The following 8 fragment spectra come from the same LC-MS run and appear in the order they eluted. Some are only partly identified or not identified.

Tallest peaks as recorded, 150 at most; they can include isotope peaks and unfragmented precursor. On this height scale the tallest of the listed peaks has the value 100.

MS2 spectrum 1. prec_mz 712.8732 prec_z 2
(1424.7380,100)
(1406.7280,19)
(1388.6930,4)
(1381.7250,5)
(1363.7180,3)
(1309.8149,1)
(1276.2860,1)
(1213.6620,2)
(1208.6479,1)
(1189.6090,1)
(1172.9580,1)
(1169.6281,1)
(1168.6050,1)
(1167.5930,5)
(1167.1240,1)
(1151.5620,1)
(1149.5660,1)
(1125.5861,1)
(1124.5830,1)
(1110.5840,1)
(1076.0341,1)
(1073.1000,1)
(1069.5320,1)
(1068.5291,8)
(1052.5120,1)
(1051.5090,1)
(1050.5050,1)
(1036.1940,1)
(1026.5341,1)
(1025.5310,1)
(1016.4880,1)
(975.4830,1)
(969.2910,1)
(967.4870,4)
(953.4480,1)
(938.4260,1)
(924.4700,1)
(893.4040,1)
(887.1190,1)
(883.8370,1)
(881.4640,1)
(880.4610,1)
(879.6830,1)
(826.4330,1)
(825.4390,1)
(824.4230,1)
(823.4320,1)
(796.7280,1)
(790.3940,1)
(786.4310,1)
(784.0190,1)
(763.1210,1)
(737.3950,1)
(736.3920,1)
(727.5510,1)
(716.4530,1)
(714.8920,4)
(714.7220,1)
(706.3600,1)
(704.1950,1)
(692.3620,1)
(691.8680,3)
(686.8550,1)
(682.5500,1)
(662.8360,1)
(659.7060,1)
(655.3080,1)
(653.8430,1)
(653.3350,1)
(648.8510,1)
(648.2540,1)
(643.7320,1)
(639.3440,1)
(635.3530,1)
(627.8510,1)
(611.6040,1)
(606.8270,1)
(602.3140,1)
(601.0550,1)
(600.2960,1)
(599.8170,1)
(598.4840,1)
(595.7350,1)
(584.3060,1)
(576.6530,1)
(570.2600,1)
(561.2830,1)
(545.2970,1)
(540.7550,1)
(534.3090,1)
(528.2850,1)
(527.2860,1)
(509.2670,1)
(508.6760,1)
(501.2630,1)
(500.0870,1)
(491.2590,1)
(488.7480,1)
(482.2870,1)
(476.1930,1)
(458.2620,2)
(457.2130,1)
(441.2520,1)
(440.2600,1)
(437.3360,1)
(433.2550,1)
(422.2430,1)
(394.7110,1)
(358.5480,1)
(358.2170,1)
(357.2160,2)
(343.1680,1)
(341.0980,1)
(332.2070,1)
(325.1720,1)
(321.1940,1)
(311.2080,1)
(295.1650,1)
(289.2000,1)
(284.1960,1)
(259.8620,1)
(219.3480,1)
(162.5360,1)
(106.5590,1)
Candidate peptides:
1. EKVTSGSTTTTR[Deamidated]R [doubtful]
Fragment assignments: 1424.7380 (prec), 1068.5291 (y10), 1167.5930 (y11), 967.4870 (y9), 458.2620 (b4), 357.2160 (b3), 736.3920 (y6), 880.4610 (y8), 635.3530 (y5), 1069.5320 (y10 13C), 545.2970 (b5), 737.3950 (y6 13C), 602.3140 (b6), 881.4640 (y8 13C), 584.3060 (y11²⁺), 358.2170 (b3 13C), 440.2600 (b4-H2O), 433.2550 (y3), 1050.5050 (y10-H2O), 1149.5660 (y11-H2O), 823.4320 (y7), 534.3090 (y4), 1052.5120 (y10-H2O 13C2), 1051.5090 (y10-H2O 13C), 1168.6050 (y11 13C), 790.3940 (b8), 639.3440 (y12-H2O²⁺), 527.2860 (b5-H2O), 975.4830 (b10-NH3), 332.2070 (y2)

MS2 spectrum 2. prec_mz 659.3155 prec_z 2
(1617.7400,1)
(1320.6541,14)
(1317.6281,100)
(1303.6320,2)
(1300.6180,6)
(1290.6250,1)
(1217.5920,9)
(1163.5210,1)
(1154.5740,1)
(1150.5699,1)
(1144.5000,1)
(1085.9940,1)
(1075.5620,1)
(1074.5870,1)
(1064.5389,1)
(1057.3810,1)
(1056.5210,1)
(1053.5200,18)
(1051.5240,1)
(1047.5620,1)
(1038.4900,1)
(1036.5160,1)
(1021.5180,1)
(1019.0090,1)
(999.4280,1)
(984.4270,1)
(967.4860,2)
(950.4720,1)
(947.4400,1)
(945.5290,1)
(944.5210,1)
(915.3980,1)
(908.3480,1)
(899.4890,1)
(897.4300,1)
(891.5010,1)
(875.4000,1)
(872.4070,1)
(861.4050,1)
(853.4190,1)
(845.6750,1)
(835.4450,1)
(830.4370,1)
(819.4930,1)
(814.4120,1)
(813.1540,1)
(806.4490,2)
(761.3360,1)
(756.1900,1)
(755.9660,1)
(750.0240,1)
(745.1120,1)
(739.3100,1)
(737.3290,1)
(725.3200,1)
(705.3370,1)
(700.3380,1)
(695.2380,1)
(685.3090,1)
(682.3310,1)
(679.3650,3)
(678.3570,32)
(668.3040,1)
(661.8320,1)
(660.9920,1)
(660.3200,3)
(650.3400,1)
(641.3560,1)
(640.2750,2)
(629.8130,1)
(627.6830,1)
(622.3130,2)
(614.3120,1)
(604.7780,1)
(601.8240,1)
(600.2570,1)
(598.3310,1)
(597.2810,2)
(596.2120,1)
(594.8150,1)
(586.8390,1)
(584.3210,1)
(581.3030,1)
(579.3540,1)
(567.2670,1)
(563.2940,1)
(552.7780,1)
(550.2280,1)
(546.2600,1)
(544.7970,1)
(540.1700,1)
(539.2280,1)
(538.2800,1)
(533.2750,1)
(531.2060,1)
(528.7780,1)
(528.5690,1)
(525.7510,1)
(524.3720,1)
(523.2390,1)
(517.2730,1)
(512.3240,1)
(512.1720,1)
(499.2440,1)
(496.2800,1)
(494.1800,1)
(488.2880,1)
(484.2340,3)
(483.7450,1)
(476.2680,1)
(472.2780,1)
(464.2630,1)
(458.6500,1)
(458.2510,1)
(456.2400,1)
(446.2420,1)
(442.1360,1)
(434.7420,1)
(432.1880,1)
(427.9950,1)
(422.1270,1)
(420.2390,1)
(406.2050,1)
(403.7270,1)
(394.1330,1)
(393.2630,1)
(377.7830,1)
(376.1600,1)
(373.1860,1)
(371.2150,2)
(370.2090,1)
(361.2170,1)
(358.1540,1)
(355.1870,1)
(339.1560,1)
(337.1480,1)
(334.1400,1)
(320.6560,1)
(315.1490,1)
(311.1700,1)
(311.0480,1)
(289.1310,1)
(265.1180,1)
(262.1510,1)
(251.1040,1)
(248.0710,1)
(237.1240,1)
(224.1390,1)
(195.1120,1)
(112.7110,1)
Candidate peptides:
1. TYSC[Carbamidomethyl]KPGYVSR [fairly confident]
Fragment assignments: 1317.6281 (prec), 678.3570 (y6), 1053.5200 (y9), 679.3650 (y6 13C), 806.4490 (y7), 640.2750 (b5), 581.3030 (y5), 334.1400 (b3-H2O), 265.1180 (b2), 262.1510 (y2), 483.7450 (y8²⁺), 446.2420 (int KPGY), 563.2940 (y5-H2O), 403.7270 (y7²⁺), 737.3290 (b6), 361.2170 (y3), 237.1240 (a2), 539.2280 (int YSC[Carbamidomethyl]K)

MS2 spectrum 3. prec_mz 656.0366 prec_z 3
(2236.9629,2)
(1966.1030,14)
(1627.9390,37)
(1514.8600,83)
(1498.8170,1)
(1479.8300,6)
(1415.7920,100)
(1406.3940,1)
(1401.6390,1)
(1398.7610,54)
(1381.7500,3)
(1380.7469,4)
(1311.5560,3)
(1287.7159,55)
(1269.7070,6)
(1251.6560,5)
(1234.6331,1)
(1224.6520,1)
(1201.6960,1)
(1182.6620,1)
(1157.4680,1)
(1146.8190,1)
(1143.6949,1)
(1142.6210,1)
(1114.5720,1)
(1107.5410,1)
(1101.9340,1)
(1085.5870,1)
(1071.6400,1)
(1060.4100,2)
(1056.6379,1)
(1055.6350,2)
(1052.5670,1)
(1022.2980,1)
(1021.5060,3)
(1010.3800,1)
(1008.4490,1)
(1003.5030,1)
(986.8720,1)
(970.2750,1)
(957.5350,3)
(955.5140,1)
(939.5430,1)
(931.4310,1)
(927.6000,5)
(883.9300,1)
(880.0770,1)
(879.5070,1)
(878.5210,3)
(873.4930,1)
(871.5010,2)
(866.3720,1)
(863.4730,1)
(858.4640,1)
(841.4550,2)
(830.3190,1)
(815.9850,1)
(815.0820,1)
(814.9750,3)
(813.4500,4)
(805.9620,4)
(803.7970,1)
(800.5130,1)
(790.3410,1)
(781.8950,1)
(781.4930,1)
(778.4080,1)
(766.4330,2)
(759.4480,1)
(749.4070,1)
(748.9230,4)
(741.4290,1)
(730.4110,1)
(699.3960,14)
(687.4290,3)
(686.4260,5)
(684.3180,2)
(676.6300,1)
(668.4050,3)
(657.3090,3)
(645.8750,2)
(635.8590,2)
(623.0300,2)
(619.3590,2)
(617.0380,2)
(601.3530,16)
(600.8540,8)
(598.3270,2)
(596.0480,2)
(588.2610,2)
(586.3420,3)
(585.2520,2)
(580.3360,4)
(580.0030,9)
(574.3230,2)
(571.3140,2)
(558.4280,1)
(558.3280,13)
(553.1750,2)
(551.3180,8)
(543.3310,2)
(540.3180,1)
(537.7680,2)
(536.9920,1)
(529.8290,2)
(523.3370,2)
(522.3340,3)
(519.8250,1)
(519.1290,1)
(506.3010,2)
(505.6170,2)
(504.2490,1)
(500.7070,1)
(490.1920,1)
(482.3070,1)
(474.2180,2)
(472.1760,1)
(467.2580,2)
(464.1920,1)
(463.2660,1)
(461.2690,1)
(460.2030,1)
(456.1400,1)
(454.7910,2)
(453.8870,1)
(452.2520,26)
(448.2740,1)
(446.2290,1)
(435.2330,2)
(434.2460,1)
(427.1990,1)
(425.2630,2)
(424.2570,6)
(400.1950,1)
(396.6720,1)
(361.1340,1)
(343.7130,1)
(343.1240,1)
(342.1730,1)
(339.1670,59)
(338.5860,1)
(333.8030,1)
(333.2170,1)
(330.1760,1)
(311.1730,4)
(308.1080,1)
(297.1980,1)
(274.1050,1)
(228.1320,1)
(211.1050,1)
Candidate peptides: not identified

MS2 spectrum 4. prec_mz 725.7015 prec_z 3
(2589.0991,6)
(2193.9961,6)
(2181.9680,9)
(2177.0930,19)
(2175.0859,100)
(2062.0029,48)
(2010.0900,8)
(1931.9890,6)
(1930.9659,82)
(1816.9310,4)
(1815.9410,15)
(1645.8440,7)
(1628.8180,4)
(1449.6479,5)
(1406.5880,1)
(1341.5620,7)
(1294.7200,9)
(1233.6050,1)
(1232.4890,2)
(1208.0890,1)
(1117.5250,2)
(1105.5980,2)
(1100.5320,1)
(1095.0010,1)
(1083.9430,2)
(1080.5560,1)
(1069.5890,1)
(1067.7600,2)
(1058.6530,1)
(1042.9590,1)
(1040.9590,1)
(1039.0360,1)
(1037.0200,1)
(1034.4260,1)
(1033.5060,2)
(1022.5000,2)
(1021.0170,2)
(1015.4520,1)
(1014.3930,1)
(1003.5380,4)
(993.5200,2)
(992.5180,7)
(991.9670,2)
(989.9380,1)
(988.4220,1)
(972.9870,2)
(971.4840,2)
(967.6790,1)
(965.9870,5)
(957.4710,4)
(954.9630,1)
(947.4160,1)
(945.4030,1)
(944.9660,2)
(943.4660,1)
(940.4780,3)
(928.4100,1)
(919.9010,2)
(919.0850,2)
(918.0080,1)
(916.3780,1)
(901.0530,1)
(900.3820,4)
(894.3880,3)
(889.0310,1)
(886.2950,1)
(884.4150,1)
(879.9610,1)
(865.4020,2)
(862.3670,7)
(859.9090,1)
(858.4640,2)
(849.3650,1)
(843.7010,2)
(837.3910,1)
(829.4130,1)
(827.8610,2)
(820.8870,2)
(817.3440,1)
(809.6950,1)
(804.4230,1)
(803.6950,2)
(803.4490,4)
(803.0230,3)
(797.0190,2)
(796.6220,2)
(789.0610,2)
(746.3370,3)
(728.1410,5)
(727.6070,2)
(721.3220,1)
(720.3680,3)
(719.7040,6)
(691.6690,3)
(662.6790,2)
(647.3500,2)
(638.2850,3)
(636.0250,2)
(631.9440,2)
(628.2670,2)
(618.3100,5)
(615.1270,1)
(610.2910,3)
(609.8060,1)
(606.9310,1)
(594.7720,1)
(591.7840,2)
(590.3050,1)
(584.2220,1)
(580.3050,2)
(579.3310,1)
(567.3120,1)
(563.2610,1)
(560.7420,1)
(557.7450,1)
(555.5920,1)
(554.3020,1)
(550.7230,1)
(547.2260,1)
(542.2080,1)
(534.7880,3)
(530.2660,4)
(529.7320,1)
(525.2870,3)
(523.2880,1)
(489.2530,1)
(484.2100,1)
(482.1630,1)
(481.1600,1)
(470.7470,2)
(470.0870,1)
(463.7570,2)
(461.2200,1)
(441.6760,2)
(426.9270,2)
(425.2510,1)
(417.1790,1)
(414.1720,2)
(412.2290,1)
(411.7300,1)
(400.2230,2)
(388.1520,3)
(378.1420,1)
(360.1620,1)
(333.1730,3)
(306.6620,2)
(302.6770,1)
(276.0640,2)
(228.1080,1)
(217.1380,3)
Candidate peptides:
1. LMDGIQSHPQKPFYTVGEK [leaning]
Fragment assignments: 2175.0859 (prec), 1930.9659 (y17), 2062.0029 (y18), 1815.9410 (y16), 1645.8440 (y14), 719.7040 (prec-H2O³⁺), 965.9870 (y17²⁺), 618.3100 (b11²⁺), 530.2660 (b5), 1628.8180 (y14-NH3), 1816.9310 (y16 13C), 957.4710 (y17-NH3²⁺), 333.1730 (y3), 940.4780 (y8), 217.1380 (a2), 534.7880 (y9²⁺), 470.7470 (y8²⁺), 1022.5000 (y18-H2O²⁺), 647.3500 (y11²⁺), 865.4020 (b8-NH3), 590.3050 (y10-NH3²⁺), 609.8060 (b11-NH3²⁺), 879.9610 (y15²⁺), 417.1790 (b4), 360.1620 (b3)

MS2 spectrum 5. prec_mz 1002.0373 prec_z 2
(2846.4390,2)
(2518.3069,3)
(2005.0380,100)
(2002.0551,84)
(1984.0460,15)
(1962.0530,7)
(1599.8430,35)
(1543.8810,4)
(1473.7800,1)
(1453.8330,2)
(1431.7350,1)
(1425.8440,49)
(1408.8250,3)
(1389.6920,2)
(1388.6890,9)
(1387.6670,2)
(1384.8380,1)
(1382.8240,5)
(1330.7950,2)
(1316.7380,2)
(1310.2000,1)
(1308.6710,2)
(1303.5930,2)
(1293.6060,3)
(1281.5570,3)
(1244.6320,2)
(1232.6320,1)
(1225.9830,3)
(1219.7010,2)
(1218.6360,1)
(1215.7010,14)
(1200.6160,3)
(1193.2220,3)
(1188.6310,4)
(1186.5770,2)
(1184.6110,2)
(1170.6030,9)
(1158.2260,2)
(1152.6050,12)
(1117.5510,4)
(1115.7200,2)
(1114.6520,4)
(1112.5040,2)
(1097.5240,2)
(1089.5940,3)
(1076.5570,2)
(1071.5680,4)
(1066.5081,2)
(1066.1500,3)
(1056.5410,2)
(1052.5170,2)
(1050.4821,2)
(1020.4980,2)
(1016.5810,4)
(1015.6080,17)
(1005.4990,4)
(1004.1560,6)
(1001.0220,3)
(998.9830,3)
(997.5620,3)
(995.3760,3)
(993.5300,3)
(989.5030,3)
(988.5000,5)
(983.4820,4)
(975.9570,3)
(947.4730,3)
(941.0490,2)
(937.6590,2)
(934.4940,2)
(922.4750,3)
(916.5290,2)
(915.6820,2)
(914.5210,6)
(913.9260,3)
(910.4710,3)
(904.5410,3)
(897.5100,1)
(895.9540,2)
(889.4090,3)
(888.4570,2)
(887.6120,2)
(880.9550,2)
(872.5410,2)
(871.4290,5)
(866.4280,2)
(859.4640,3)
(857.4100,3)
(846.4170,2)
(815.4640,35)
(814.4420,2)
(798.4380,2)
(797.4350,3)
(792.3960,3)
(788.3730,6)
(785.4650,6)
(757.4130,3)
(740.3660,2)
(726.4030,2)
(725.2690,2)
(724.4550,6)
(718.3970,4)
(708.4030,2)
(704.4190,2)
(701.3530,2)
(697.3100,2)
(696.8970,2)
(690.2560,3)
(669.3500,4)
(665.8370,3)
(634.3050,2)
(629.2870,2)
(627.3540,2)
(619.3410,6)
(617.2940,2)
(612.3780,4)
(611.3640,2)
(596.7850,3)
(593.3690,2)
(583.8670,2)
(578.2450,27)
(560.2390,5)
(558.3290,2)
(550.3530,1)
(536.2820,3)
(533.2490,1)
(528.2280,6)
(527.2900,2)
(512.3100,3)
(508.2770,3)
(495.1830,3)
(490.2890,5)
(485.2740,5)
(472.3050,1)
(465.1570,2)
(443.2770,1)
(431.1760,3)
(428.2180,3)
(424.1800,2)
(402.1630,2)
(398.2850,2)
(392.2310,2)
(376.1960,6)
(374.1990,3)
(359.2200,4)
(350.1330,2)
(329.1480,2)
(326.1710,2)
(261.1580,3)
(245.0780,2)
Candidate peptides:
1. LFDSDPITVTVPVEVSR[Deamidated]K [leaning]
Fragment assignments: 1425.8440 (y13), 815.4640 (y7), 578.2450 (b5), 1215.7010 (y11), 1170.6030 (b11-H2O), 619.3410 (y5), 914.5210 (y8), 788.3730 (b7), 871.4290 (b8-H2O), 560.2390 (b5-H2O), 490.2890 (y4), 988.5000 (b9), 1188.6310 (b11), 1114.6520 (y10), 718.3970 (y6), 997.5620 (y9-H2O), 989.5030 (b9 13C), 1408.8250 (y13-NH3), 512.3100 (int PITVT), 374.1990 (y3-NH3), 261.1580 (b2), 993.5300 (prec-NH3²⁺), 814.4420 (y15²⁺), 326.1710 (int DPI), 350.1330 (int FDS), 704.4190 (y13-H2O²⁺), 897.5100 (y8-NH3)

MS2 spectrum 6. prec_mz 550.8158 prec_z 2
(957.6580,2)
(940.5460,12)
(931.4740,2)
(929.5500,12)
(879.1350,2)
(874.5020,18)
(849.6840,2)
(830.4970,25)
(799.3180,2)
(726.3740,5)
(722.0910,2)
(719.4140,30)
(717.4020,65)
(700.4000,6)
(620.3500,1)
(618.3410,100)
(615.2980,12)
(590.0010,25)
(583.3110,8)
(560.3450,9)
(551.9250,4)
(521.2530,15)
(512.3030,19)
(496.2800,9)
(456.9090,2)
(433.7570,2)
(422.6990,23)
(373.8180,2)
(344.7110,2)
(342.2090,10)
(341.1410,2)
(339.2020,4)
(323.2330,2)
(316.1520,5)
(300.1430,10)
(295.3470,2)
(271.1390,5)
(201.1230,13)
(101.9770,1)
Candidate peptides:
1. GNVLVC[Carbamidomethyl]VLAR [leaning]
Fragment assignments: 618.3410 (y5), 717.4020 (y6), 830.4970 (y7), 929.5500 (y8), 342.2090 (y3-NH3), 271.1390 (b3)

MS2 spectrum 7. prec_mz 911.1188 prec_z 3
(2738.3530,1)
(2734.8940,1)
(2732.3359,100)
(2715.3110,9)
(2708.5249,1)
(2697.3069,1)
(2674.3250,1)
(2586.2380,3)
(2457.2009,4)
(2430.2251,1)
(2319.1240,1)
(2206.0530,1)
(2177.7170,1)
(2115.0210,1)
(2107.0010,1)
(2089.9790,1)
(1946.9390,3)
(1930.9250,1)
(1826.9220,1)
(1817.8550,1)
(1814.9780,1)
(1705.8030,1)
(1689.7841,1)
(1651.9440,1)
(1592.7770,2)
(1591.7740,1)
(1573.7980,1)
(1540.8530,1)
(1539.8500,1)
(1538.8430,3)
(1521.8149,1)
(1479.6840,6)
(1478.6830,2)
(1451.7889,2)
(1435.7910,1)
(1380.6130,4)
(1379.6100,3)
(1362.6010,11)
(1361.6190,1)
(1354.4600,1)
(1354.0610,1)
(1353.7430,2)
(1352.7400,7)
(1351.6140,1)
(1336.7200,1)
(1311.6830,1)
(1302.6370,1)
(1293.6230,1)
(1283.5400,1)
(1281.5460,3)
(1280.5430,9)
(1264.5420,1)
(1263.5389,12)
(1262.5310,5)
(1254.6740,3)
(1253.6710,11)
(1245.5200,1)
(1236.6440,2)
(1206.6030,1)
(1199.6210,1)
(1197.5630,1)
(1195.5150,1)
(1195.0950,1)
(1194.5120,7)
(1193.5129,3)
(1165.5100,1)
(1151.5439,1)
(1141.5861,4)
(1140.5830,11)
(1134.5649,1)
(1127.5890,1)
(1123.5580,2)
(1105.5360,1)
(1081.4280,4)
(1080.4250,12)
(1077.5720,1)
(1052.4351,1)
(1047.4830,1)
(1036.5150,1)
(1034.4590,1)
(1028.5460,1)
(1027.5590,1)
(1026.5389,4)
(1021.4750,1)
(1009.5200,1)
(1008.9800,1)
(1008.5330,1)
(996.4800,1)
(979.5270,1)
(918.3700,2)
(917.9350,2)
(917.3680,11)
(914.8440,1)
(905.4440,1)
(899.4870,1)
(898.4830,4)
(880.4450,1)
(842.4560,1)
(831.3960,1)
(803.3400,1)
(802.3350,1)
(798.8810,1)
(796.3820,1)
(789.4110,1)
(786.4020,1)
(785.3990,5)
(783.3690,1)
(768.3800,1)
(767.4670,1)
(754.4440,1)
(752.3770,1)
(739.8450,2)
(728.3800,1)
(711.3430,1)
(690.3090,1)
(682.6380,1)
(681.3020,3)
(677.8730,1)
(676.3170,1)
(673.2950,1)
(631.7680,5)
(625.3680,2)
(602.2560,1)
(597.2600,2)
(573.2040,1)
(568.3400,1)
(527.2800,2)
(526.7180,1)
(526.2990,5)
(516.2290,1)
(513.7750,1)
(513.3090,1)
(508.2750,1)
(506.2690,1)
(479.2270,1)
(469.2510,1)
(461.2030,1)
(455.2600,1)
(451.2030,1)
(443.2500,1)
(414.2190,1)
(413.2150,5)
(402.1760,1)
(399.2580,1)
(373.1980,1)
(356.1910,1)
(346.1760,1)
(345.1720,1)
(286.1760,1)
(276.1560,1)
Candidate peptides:
1. [Carbamidomethyl]-RMPC[Carbamidomethyl]AEDYLSVVLNQLC[Carbamidomethyl]VLHEK [tentative]
2. RM[Carbamidomethyl]PC[Carbamidomethyl]AEDYLSVVLNQLC[Carbamidomethyl]VLHEK [doubtful]
Positional isomers that this scan does not fully resolve.
Fragment assignments (best match): 1080.4250 (b8), 1253.6710 (y10), 1140.5830 (y9), 917.3680 (b7), 1280.5430 (b10), 1352.7400 (y11), 1262.5310 (b10-H2O), 526.2990 (y4), 413.2150 (y3), 785.3990 (y6), 631.7680 (b10-H2O²⁺), 898.4830 (y7), 1141.5861 (y9 13C), 1380.6130 (b11 13C), 1081.4280 (b8 13C), 1026.5389 (y8), 1379.6100 (b11), 1538.8430 (y13), 681.3020 (b11-H2O²⁺), 1254.6740 (y10 13C), 1193.5129 (b9), 1946.9390 (b16), 1281.5460 (b10 13C), 597.2600 (b9²⁺), 918.3700 (b7 13C), 1123.5580 (y9-NH3), 1236.6440 (y10-NH3), 1478.6830 (b12), 625.3680 (y5), 1353.7430 (y11 13C), 739.8450 (b12²⁺), 1009.5200 (y8-NH3), 602.2560 (b4), 802.3350 (b6), 345.1720 (b2), 899.4870 (y7 13C), 673.2950 (b5), 905.4440 (prec-NH3³⁺), 356.1910 (int LNQ), 1591.7740 (b13), 1151.5439 (b19-NH3²⁺), 455.2600 (int VLNQ), 2206.0530 (b18), 276.1560 (y2), 414.2190 (y3 13C), 2107.0010 (b17), 2319.1240 (b19), 803.3400 (b6 13C), 690.3090 (b11²⁺), 346.1760 (b2 13C), 1814.9780 (y15), 786.4020 (y6 13C), 1165.5100 (a9), 768.3800 (y6-NH3), 1539.8500 (y13 13C), 1521.8149 (y13-NH3), 513.7750 (y8²⁺), 1351.6140 (a11), 796.3820 (b13²⁺), 399.2580 (int LSVV), 1705.8030 (b14), 1052.4351 (a8), 1008.5330 (y8-H2O), 286.1760 (int SVV), 1540.8530 (y13 13C2)

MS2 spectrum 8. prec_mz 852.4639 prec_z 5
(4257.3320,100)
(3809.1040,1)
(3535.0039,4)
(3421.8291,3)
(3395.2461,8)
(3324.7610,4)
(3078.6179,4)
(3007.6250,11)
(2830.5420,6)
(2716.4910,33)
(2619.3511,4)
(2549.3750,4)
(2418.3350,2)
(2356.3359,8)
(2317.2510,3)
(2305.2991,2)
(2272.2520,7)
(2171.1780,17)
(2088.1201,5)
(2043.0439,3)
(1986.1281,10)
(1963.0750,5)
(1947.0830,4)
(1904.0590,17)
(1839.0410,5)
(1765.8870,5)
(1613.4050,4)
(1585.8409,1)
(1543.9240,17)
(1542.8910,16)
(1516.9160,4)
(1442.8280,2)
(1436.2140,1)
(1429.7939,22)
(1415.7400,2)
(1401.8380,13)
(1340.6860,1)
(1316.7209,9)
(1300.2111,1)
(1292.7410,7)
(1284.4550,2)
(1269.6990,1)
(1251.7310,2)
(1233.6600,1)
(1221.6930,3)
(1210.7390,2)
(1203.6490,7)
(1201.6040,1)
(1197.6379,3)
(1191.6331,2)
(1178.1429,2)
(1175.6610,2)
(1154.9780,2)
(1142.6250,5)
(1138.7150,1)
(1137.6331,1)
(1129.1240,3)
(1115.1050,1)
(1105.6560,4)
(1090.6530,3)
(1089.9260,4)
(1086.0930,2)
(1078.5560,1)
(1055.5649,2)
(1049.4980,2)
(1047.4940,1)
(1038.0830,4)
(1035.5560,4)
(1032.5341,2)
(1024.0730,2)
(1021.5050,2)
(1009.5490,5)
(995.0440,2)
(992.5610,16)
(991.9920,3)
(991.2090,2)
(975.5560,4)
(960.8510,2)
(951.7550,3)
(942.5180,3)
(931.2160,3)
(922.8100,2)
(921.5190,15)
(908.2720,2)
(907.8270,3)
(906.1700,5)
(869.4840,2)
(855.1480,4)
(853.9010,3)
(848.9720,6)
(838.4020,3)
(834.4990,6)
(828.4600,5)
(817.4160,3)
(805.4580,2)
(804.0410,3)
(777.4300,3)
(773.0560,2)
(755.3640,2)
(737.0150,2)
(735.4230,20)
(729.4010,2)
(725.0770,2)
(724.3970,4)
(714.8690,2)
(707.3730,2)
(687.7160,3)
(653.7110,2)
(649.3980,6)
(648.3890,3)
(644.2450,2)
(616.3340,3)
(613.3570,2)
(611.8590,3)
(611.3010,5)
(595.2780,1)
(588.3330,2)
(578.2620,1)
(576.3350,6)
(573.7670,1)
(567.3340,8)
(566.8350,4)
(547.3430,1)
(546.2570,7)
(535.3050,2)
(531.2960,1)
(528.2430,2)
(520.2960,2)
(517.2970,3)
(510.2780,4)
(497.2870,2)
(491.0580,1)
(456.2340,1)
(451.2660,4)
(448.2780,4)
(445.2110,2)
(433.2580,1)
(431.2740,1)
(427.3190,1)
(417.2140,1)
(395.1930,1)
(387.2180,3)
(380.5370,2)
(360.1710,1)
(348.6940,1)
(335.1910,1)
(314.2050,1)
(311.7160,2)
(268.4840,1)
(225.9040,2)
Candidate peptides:
1. LLSHS[Formyl]LLVTLASHLPSDFTPAVHASLDKFLANVSTVLTSK [doubtful]
2. LLSHSLLVT[Formyl]LASHLPSDFTPAVHASLDKFLANVSTVLTSK [doubtful]
Positional isomers that this scan does not fully resolve.
Fragment assignments (best match): 1429.7939 (y27²⁺), 735.4230 (y7), 992.5610 (b9), 834.4990 (y8), 448.2780 (y4), 1105.6560 (b10), 566.8350 (y11²⁺), 451.2660 (b4), 648.3890 (y6), 687.7160 (b19³⁺), 433.2580 (b4-H2O), 335.1910 (y3), 1115.1050 (b21²⁺), 314.2050 (b3), 547.3430 (y5)

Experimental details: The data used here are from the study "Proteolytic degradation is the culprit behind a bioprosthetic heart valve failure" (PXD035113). Sample source (organism): Homo sapiens. Proteins were proteolysed with trypsin. The mass spectrometer used for acquisition was maXis.